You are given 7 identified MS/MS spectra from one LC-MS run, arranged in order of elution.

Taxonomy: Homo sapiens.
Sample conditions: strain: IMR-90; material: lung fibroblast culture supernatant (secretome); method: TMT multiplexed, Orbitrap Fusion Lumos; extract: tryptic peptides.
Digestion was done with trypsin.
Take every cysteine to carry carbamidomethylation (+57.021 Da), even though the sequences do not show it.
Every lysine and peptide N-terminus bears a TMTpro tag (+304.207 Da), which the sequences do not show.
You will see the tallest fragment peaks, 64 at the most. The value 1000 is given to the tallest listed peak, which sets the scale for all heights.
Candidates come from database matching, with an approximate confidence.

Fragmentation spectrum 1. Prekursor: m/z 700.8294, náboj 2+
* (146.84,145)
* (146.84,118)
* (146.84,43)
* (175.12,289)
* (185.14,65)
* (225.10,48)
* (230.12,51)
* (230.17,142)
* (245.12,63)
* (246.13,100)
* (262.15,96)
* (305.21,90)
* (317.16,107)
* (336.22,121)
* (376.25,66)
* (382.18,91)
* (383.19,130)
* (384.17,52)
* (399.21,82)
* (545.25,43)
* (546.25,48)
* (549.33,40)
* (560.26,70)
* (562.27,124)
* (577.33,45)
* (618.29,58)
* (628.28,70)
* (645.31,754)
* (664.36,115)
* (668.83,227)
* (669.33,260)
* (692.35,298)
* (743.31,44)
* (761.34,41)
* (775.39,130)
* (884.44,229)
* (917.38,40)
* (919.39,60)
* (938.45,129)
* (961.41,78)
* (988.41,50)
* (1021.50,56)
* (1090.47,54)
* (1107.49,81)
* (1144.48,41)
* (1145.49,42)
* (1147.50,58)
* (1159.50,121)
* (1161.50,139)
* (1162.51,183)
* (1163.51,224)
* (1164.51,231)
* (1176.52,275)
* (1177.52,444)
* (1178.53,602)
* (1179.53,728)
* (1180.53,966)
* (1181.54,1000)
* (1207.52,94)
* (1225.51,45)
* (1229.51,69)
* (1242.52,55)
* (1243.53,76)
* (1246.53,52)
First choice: ASNDM[+15.9949]YHSR, probability 0.90
Fragment annotation: 645.31: y5-CH4SO; 692.35: b4; 175.12: y1; 669.33: precursor-CH4SO++ isotope; 668.83: precursor-CH4SO++; 775.39: b5-CH4SO; 938.45: b6-CH4SO; 562.27: y4; 664.36: a4; 262.15: y2; 382.18: y3-NH3; 305.21: intact tag; 399.21: y3; 961.41: y8-CH4SO; 376.25: b1; 245.12: y2-NH3; 577.33: b3; 545.25: y4-NH3; 549.33: a3

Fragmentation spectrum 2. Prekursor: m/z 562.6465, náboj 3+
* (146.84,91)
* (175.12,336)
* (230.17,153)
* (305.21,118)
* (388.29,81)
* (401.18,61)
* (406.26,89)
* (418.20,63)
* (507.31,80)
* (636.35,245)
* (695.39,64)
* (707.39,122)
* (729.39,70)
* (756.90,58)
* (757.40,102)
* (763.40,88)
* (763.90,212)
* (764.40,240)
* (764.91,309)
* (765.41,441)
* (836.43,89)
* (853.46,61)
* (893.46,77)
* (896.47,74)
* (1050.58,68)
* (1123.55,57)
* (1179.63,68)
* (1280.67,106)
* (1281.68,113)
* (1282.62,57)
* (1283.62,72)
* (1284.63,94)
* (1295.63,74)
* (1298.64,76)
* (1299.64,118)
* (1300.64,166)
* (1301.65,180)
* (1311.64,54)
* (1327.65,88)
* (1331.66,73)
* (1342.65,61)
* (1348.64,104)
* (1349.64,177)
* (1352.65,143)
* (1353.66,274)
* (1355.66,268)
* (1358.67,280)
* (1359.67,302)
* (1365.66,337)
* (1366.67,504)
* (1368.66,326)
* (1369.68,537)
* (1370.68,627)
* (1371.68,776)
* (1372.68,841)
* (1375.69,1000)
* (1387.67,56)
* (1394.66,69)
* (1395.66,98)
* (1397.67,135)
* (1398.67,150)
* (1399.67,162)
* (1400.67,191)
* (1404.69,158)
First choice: TTEAEKNER, probability 0.90
Fragment annotation: 175.12: y1; 636.35: b3; 707.39: b4; 305.21: intact tag; 1281.68: y8 isotope; 1280.67: y8; 836.43: b5; 406.26: b1; 507.31: b2; 1050.58: y6; 1179.63: y7; 418.20: y3; 401.18: y3-NH3

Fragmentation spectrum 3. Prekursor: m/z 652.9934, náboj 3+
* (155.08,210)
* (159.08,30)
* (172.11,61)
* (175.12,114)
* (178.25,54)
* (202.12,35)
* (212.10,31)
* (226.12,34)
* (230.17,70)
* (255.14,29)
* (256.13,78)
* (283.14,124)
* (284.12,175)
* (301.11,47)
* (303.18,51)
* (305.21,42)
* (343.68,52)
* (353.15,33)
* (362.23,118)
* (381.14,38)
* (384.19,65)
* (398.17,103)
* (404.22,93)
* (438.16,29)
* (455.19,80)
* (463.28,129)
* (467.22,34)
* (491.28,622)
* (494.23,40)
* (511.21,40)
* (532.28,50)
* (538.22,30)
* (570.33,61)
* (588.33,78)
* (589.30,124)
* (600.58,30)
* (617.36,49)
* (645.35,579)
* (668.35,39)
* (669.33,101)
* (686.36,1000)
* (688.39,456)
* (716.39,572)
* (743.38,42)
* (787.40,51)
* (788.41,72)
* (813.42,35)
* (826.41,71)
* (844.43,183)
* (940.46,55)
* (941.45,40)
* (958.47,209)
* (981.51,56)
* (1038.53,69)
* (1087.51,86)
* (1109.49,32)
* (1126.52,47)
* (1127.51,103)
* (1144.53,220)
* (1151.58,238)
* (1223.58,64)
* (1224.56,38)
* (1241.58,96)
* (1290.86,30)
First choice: GEPGAPGENGTPGQTGAR, probability 0.99
Fragment annotation: 686.36: y7; 491.28: b2; 645.35: b4; 716.39: b5; 688.39: a5; 1144.53: y12; 155.08: internal PG; 958.47: y10; 844.43: y9; 284.12: internal EPG; 463.28: a2; 283.14: internal PGQ; 589.30: y6; 362.23: b1; 175.12: y1; 1127.51: y12-NH3; 398.17: internal PGEN; 669.33: y7-NH3; 1241.58: y13; 404.22: y4; 1087.51: y11; 455.19: internal PGENG; 588.33: b3; 256.13: internal GTP; 826.41: y9-H2O; 384.19: internal TPGQ; 1223.58: y13-H2O; 940.46: y10-H2O; 343.68: y7++; 303.18: y3; 787.40: y8; 532.28: y5; 617.36: a4; 301.11: internal GEN; 1126.52: y12-H2O; 305.21: intact tag; 668.35: y7-H2O; 1224.56: y13-NH3; 226.12: internal PGA; 159.08: internal GT

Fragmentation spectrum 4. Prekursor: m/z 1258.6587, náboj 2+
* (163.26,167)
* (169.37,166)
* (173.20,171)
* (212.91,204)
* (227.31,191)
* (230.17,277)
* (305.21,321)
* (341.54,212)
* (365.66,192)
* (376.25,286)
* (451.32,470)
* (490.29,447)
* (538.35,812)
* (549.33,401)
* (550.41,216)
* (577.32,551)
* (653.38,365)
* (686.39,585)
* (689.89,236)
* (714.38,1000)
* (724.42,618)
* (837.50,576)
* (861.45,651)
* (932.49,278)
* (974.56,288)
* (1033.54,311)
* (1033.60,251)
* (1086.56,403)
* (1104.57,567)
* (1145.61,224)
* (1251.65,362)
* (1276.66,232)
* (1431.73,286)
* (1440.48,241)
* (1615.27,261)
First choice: ANSHFATAFYQHLADSK, probability 0.99
Fragment annotation: 714.38: b4; 538.35: y2; 861.45: b5; 724.42: y4; 686.39: a4; 837.50: y5; 1104.57: b8; 577.32: b3; 451.32: y1; 490.29: b2; 1086.56: b8-H2O; 549.33: a3; 653.38: y3; 1251.65: b9; 305.21: intact tag; 1033.54: b7; 974.56: y6; 376.25: b1; 932.49: b6

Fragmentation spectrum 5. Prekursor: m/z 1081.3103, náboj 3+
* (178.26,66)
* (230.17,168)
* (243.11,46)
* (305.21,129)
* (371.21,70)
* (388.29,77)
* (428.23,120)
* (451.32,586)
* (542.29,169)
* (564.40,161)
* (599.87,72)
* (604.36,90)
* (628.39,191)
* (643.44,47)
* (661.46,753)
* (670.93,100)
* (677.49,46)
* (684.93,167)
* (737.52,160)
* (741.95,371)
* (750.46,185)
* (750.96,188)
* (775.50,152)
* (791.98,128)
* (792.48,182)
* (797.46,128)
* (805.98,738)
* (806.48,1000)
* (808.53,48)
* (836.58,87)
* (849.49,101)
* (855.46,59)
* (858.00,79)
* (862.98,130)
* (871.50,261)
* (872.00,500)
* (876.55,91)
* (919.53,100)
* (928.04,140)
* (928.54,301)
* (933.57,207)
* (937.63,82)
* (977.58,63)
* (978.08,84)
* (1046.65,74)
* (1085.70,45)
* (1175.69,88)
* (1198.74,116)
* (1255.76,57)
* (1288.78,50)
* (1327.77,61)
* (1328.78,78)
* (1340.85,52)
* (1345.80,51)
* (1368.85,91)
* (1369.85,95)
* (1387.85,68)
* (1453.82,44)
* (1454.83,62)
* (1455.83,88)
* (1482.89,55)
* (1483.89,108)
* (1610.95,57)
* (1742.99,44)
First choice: KVTFNGLNQMIVIELGTNPLK, probability 0.99
Fragment annotation: 806.48: b9++ isotope; 661.46: y3; 805.98: b9++; 451.32: y1; 872.00: y13-NH3++; 741.95: b8++; 928.54: y14-H2O++; 871.50: b10++; 933.57: y6; 628.39: b6++; 750.96: y11++; 684.93: b7++; 564.40: y2; 737.52: b1; 775.50: y4; 928.04: b11++; 862.98: b10-NH3++; 305.21: intact tag; 797.46: b9-NH3++; 1198.74: b5; 1483.89: y11-NH3; 919.53: b11-NH3++; 1369.85: b7 isotope; 876.55: y5; 1368.85: b7; 1175.69: y8; 836.58: b2; 978.08: b12++ isotope; 937.63: b3; 1046.65: y7; 599.87: b5++; 1387.85: y10; 977.58: b12++; 1610.95: b9; 1255.76: b6; 1482.89: b8; 1340.85: a7; 1288.78: y9; 643.44: y3-H2O; 243.11: internal NQ; 1742.99: y13-NH3

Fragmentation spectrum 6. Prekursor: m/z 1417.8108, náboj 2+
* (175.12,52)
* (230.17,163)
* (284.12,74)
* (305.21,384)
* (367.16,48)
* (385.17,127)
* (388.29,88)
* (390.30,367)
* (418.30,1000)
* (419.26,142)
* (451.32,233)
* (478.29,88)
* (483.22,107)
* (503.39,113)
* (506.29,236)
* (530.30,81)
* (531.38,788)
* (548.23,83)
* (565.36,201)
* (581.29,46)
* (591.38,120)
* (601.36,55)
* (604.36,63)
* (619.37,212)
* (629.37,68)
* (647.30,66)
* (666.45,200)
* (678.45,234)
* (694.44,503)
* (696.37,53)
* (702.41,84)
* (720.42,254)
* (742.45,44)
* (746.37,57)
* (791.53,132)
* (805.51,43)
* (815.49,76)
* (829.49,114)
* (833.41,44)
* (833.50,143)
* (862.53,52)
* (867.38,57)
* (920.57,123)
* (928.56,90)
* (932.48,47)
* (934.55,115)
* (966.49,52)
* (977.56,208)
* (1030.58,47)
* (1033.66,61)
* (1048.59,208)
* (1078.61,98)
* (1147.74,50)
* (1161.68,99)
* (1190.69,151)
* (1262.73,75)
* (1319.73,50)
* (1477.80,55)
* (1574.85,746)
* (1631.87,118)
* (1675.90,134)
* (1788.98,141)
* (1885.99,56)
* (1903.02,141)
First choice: LLYPADTPVGNDQLLEILNK, probability 0.99
Fragment annotation: 418.30: b1; 531.38: b2; 694.44: b3; 305.21: intact tag; 390.30: a1; 678.45: y3; 451.32: y1; 977.56: b6; 565.36: y2; 666.45: a3; 791.53: y4; 385.17: internal PADT; 920.57: y5; 503.39: a2; 483.22: internal PVGND; 1078.61: b7; 284.12: internal PAD; 1033.66: y6; 862.53: b5; 581.29: internal PADTPV

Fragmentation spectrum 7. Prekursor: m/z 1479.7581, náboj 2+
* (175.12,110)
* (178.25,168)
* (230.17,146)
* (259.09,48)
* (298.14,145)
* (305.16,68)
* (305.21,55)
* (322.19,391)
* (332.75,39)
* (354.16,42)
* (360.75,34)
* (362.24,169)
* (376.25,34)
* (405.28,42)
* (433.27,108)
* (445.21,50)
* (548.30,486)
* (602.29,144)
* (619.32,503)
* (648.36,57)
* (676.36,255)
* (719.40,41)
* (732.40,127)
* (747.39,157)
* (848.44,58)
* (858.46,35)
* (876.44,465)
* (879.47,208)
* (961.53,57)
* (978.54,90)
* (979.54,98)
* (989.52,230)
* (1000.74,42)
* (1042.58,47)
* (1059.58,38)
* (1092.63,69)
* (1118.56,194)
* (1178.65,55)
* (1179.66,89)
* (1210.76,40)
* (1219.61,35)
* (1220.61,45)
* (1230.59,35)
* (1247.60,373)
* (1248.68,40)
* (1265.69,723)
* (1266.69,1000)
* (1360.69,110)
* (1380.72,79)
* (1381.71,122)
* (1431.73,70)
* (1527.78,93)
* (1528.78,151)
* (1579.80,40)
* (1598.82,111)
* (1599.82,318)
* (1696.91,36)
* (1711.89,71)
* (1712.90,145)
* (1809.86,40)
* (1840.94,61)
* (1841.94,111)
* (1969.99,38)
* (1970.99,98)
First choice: GADQAELEEIAFDSSLVFIPAEFR, probability 0.99
Fragment annotation: 1266.69: y11 isotope; 1265.69: y11; 619.32: y5; 548.30: b3; 876.44: b6; 322.19: y2; 1247.60: b9; 676.36: b4; 989.52: b7; 879.47: y7; 1118.56: b8; 362.24: b1; 747.39: b5; 1528.78: y13 isotope; 298.14: internal PAE; 1712.90: y15 isotope; 602.29: y5-NH3; 732.40: y6; 1381.71: y12 isotope; 1598.82: y14; 1841.94: y16 isotope; 1360.69: b10; 175.12: y1; 433.27: b2; 979.54: y8 isotope; 1527.78: y13; 978.54: y8; 1380.72: y12; 1711.89: y15; 1431.73: b11; 305.16: y2-NH3; 1840.94: y16; 848.44: a6; 648.36: a4; 961.53: a7; 1178.65: y10; 305.21: intact tag; 445.21: internal PAEF; 259.09: internal EE; 1220.61: a9 isotope; 405.28: a2; 719.40: a5; 1969.99: y17; 1219.61: a9